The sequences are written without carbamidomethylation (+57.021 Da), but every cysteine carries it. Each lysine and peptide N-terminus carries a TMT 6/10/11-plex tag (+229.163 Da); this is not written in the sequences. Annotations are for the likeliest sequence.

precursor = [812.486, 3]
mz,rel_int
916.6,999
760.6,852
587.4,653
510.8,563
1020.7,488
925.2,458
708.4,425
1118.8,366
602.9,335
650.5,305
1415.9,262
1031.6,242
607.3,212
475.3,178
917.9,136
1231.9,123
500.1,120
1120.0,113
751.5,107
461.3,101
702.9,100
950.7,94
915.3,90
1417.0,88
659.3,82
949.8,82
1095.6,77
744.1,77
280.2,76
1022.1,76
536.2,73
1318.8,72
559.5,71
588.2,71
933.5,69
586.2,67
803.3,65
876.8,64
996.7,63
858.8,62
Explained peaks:
  475.3 b5++
  510.8 b6++
  536.2 y4+
  587.4 b1+
  588.2 b1+ isotope
  602.9 b8++
  607.3 y5+
  650.5 b9-H2O++
  659.3 b9++
  702.9 b10++
  708.4 y13++
  744.1 y14++
  751.5 b11-H2O++
  760.6 b11++
  858.8 b13++
  876.8 y17++
  915.3 b14++
  916.6 y8+
  925.2 y18++
  949.8 b5+
  950.7 b15++
  1020.7 b6+
  1031.6 y9+
  1118.8 y10+
  1120.0 y10+ isotope
  1231.9 y11+
  1318.8 y12+
  1415.9 y13+
  1417.0 y13+ isotope
Leading candidate: KPPPAAPSLSDPVLAFLTR
Conf.: confident
Modifications: only the fixed ones | Backbone bonds with an ion: 12 of 18 | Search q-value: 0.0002 | From protein: Trafficking protein particle complex subunit 12 (PAPYR_8371, A0ABQ8UAS7) | Neutral mass: 2434.436 Da

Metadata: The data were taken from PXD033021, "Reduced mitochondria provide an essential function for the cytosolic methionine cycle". Source organism: Paratrimastix pyriformis. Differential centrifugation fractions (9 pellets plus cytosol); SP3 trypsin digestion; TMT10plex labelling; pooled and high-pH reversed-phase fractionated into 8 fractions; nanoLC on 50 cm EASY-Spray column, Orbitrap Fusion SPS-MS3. Recorded for this sample: material: cells; tmt channels: differential centrifugation subcellular fractions (LOPIT). Protein digestion was performed with trypsin. Acquisition details: instrument Orbitrap Fusion, fragmentation CID. Fragments were measured at unit resolution, so match them within 0.5 m/z.